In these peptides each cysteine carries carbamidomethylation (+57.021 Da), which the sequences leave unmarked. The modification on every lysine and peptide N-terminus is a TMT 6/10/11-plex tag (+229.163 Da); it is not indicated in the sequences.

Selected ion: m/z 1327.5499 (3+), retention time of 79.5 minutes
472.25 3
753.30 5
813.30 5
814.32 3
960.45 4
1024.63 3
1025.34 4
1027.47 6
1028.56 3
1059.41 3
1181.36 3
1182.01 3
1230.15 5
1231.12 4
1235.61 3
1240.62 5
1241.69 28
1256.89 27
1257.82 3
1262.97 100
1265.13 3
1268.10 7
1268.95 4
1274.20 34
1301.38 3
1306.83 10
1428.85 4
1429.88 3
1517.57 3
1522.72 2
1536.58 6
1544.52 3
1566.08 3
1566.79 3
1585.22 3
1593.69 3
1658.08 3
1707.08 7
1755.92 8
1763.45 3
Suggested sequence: EIPEDVDM[Oxidation]EEEKES[Phospho]EDS[Phospho]DEENDFTEK
Confidence: probable
Molecular formula: C150[13C]12H251N32[15N]3O74P2S
Precursor mass error: -4.6 ppm
Bonds covered: 7 of 25
Protein: WD repeat-containing protein 75 (WDR75, Q8IWA0)
Taxon: Homo sapiens
Neutral mass: 3979.628 Da
Order not shown by the fragments: E1-I2, P3-D5, V6-D7, M8-E13, S14-D16, S17-D18, E19-D22, F23-K26
Identified fragments: 753.30 [y4], 1240.62 [y8], 1522.72 [y10], 472.25 [b2], 813.30 [b5], 1027.47 [b7], 1024.63 [b13²⁺], 1230.15 [b16²⁺], 1428.85 [y19-H3PO4²⁺], 1059.41 [b14-H3PO4²⁺], 1181.36 [b16-H3PO4²⁺], 1566.08 [b22-H3PO4²⁺], 814.32 [b5 iso1], 1028.56 [b7 iso1]

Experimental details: Species sampled: Homo sapiens. Enzyme: trypsin. For these measurements the instrument was Orbitrap Fusion Lumos and fragmentation was done by CID. Fragments were measured at unit resolution, so match them within 0.5 m/z.